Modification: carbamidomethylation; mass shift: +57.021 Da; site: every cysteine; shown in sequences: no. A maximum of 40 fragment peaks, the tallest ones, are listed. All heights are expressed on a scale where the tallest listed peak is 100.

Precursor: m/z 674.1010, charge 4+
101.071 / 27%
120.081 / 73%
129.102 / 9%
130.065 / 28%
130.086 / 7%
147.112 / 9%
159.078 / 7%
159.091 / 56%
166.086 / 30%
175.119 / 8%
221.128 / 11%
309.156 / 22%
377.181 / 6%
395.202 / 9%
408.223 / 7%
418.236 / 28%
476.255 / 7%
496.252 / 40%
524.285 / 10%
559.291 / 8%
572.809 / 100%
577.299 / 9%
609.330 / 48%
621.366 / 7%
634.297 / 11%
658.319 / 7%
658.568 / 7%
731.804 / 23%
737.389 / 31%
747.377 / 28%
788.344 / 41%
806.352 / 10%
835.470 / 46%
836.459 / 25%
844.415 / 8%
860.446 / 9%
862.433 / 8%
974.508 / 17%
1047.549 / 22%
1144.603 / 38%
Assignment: FTQVTPTSLSAQWTPPNVQLTGYR as its M+1 isotope, 90%
Calculated monoisotopic mass: 2691.3657 Da
Explained intensity: 64%
Bond coverage: 12 of 23
Source protein: Fibronectin (FN1, P02751)
Species: Homo sapiens
Explained peaks:
  175.119 y1
  395.202 y3
  496.252 y4
  609.330 y5
  737.389 y6
  836.459 y7
  1047.549 y9
  524.285 y9 2+
  1144.603 y10
  572.809 y10 2+
  377.181 b3
  476.255 b4
  577.299 b5
  862.433 b8
  559.291 b5-H2O
  844.415 b8-H2O
  221.128 a2
  309.156 internal PPN
  408.223 internal PPNV
  101.071 Imm-Q
  120.081 Imm-F
  159.091 Imm-W

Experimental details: This sample is of Homo sapiens origin. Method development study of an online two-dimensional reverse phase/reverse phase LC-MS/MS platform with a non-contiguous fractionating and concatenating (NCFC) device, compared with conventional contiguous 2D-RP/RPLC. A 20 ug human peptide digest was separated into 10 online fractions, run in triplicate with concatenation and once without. Recorded for this sample: fraction: 08. For digestion, trypsin was used. Which fragmentation method? HCD.